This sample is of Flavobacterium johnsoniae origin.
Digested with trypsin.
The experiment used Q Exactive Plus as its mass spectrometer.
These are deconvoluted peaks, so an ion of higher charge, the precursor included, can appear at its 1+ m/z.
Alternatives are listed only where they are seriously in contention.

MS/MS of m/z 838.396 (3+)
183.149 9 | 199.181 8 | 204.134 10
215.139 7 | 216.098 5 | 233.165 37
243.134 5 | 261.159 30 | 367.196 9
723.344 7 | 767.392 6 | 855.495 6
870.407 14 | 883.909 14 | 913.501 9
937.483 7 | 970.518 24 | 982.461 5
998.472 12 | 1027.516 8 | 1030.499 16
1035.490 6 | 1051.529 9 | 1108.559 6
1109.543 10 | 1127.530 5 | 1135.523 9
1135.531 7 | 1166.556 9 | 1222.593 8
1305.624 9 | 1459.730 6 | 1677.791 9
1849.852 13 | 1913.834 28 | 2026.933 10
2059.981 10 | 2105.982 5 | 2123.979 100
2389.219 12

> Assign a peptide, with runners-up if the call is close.
FLEPIM[+15.9949]SNSETIHQFGNNAYGK - probable, 95%

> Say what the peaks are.
204.134 (y_2); 215.139 (int(TI)); 233.165 (a_2); 243.134 (int(LE)); 261.159 (b_2); 367.196 (y_3); 723.344 (y_7); 870.407 (y_8); 883.909 (y_16++); 998.472 (y_9); 1035.490 (b_9); 1135.531 (y_10); 1849.852 (y_17-CH4SO); 1913.834 (y_17); 2026.933 (y_18); 2059.981 (y_19-CH4SO); 2105.982 (y_19-H2O); 2123.979 (y_19)

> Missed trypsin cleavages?
No site was missed.

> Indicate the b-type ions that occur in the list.
b2 and b9.